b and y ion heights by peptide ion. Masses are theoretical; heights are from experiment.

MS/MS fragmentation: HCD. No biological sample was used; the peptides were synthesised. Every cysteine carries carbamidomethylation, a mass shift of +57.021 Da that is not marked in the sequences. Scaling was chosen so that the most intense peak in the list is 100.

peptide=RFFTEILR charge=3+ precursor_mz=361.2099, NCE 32
175.119 100 y1
288.203 55 y2
304.177 45 b2
401.287 49 y3
451.245 29 b3
530.330 26 y4
552.293 9 b4
681.336 6 b5

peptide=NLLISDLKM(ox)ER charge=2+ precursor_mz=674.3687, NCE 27
175.119 6 y1
228.134 72 b2
341.218 100 b3
447.721 11 y7++
451.197 6 y3
454.302 17 b4
504.263 22 y8++
560.805 72 y9++
579.292 11 y4
617.347 11 y10++
692.376 17 y5
807.403 17 y6
894.435 89 y7
1007.519 72 y8
1120.603 33 y9

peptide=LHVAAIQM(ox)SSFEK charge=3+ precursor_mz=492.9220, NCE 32
147.113 14 y1
251.150 32 b2
276.155 10 y2
303.192 3 b6++
350.219 20 b3
367.221 3 b7++
421.256 19 b4
423.224 12 y3
436.695 2 y7++
440.739 3 b8++
492.293 100 b5
493.237 1 y8++
510.256 13 y4
597.288 39 y5
605.377 32 b6
733.436 8 b7
744.323 28 y6
872.382 6 y7

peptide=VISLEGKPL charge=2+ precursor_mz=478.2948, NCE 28
132.102 1 y1
213.160 49 b2
229.155 23 y2
300.192 12 b3
328.703 2 y6++
357.250 3 y3
372.219 2 y7++
414.271 16 y4
428.761 3 y8++
542.318 1 b5
543.314 22 y5
656.398 11 y6
743.430 100 y7
856.514 7 y8

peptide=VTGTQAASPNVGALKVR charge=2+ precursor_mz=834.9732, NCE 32
175.119 7 y1
201.123 10 b2
258.145 2 b3
274.187 6 y2
359.193 5 b4
402.282 6 y3
477.298 4 y9++
487.251 5 b5
515.366 4 y4
520.814 3 y10++
558.288 6 b6
586.404 2 y5
591.851 3 y12++
629.325 4 b7
643.425 19 y6
655.881 5 y13++
706.404 3 y14++
716.357 3 b8
734.915 9 y15++
742.493 5 y7
785.439 8 y16++
856.536 5 y8
953.589 100 y9
1040.621 70 y10
1111.658 62 y11
1182.695 46 y12
1310.754 13 y13
1411.802 1 y14
1468.823 5 y15